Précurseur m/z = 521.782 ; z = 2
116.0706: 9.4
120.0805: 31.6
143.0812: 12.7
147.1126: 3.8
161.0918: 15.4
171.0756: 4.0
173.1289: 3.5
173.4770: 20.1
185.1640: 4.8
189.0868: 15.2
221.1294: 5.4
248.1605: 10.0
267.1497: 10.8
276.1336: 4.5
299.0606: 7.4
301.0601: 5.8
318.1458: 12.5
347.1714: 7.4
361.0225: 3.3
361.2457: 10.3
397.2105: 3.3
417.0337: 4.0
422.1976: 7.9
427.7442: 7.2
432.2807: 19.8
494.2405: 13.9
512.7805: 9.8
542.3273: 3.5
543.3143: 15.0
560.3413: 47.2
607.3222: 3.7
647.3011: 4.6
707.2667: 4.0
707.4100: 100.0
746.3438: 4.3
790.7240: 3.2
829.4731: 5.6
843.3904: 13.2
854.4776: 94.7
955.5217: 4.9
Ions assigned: [(147.11, "y1"), (248.16, "y2"), (361.25, "y3"), (432.28, "y4"), (560.34, "y5"), (707.41, "y6"), (854.48, "y7"), (427.74, "y7^2"), (955.52, "y8"), (189.09, "b2"), (542.33, "y5-H2O"), (543.31, "y5-NH3"), (171.08, "b2-H2O"), (318.15, "b3-H2O"), (161.09, "a2"), (512.78, "precursor-H2O^2"), (276.13, "internal FQ"), (347.17, "internal FQA"), (494.24, "internal FFQA"), (120.08, "imm F")]
Peptide matches: {"STFFQAITK": "99%"}
Modifications: none | Calculated mass: 1041.5495 Da | Backbone bonds with an ion: 8 of 8 | Species: Schizosaccharomyces japonicus | Residues whose order the peaks leave open: none

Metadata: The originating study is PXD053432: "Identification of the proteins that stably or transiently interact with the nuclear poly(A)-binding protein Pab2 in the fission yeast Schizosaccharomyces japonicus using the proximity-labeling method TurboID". Biological source: Schizosaccharomyces japonicus. Sample conditions: material: vegetative cells; genotype: Pab2-TurboID fusion; treatment: bait: Pab2-TurboID proximity labeling; extract: streptavidin enrichment of biotinylated proteins. The peptides result from digestion with trypsin. Mass spectrometer Orbitrap Fusion, fragmentation HCD.